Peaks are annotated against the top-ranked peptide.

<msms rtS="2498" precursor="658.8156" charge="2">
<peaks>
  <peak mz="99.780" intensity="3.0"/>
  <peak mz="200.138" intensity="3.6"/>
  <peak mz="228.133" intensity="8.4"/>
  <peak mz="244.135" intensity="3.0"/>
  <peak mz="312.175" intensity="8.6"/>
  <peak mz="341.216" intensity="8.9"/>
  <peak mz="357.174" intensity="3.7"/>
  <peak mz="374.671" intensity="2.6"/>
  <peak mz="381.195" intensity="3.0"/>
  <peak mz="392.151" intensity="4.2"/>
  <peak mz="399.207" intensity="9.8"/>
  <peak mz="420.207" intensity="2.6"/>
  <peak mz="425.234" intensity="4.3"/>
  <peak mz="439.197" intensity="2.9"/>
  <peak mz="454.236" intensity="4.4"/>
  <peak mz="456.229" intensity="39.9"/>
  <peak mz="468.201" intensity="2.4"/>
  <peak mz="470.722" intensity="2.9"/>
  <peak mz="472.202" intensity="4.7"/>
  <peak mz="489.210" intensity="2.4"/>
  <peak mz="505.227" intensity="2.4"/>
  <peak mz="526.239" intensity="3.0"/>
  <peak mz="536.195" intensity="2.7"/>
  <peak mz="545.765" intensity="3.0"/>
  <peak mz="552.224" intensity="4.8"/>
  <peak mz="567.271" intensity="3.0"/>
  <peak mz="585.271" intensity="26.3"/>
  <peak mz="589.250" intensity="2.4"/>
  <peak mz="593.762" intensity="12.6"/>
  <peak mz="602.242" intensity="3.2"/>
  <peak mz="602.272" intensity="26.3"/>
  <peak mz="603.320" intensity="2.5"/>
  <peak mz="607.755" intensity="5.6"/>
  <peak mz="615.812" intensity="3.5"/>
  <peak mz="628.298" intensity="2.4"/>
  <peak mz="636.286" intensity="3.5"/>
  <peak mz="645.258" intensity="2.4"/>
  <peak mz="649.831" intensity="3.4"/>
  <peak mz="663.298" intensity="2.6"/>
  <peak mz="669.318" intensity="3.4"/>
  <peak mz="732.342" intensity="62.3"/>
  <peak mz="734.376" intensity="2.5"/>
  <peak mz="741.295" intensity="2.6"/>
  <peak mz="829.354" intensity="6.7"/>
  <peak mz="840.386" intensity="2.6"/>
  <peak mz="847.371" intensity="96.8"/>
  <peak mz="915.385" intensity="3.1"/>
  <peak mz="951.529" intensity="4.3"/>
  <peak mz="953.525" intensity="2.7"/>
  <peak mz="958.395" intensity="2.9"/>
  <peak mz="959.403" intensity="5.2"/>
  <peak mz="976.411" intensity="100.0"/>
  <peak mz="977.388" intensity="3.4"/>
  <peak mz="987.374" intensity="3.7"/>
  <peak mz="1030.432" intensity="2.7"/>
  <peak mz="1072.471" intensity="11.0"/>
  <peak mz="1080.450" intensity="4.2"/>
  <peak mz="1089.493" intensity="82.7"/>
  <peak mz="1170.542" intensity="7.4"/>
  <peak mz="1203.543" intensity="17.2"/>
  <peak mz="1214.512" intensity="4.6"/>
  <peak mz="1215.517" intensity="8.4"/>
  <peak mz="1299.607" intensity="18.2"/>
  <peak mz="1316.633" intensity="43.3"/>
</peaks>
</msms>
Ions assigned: 312.175: y2 | 399.207: y3 | 456.229: y4 | 585.271: y5 | 847.371: y7 | 976.411: y8 | 1089.493: y9 | 1203.543: y10 | 602.272: y10^2 | 228.133: b2 | 341.216: b3 | 732.342: b6 | 381.195: y3-H2O | 439.197: y4-NH3 | 829.354: y7-H2O | 958.395: y8-H2O | 1072.471: y9-NH3 | 593.762: y10-NH3^2 | 567.271: b5-H2O | 200.138: a2 | 357.174: internal-NLE | 472.202: internal-NLED | 505.227: internal-LEDF
Putative IDs:
1. INLEDFEGSHR 0.99
Monoisotopic mass: 1315.6157 Da | Precursor mass error: +0.7 ppm | Bonds covered: 8 of 10 | Observed mass: 1315.617 Da | Residues the ladder does not order: D5-F6, H10-R11

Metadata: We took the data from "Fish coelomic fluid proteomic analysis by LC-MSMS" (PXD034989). Peptides were generated by digestion with trypsin. Instrument = timsTOF Pro.